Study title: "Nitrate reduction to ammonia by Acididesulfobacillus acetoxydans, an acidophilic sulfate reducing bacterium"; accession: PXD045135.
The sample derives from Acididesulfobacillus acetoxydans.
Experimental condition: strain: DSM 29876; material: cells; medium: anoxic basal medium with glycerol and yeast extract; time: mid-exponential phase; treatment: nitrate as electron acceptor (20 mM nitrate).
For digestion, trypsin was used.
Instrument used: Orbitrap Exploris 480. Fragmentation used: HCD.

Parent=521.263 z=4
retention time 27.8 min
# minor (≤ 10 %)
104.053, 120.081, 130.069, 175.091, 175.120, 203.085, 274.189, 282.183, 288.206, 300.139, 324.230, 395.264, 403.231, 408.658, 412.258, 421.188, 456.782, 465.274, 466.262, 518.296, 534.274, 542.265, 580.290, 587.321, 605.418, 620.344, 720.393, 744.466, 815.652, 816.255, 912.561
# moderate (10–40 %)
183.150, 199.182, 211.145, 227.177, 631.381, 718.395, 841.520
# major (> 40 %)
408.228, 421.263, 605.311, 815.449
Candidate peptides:
1) AYALVDNMAGGGFDANLARR (prob. 0.45)
Neutral mass: 2081.023 Da
Peaks accounted for: 104.053 [immonium M] | 120.081 [immonium F] | 175.120 [y1] | 408.228 [y7^2] | 518.296 [b5] | 815.449 [y7]
Probably mixed in: LIPLAMEVR, charge 2, m/z 521.31; its peaks: 227.177 [b2] | 274.189 [y2] | 324.230 [b3] | 403.231 [y3] | 534.274 [y4] | 605.311 [y5] | 718.395 [y6]